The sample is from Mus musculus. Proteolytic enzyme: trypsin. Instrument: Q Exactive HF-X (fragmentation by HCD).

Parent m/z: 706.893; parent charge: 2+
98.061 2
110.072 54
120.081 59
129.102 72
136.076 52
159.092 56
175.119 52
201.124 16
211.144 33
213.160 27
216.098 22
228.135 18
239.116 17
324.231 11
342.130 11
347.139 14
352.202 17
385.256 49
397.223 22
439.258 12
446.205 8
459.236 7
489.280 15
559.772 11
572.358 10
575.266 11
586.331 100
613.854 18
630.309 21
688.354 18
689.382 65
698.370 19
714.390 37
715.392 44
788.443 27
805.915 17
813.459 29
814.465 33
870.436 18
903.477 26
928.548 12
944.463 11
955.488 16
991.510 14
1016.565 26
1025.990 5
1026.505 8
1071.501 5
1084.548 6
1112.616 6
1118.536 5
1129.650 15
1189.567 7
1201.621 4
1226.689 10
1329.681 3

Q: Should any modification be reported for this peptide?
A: Nope.

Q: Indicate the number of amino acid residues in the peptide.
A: The peptide is 13 residues long.

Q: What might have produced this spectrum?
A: WPLLDVPSSATVK
Conf.: 0.99

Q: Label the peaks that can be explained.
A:
| m/z | ion |
|---|---|
| 689.382 | y7 |
| 788.443 | y8 +V |
| 903.477 | y9 +D |
| 1016.565 | y10 +L |
| 1129.650 | y11 +L |
| 1226.689 | y12 +P |
| 613.854 | y12 2+ |
| 397.223 | b3 +WPL |
| 129.102 | y1-H2O |
| 1112.616 | y11-NH3 |
| 698.370 | prec-NH3 2+ |
| 159.092 | immonium W |

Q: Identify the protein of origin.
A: Transcription factor 7-like 1 (Tcf7l1, Q9Z1J1), residues 150 to 162.

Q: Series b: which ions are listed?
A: b3.

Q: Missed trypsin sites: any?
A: No site was missed.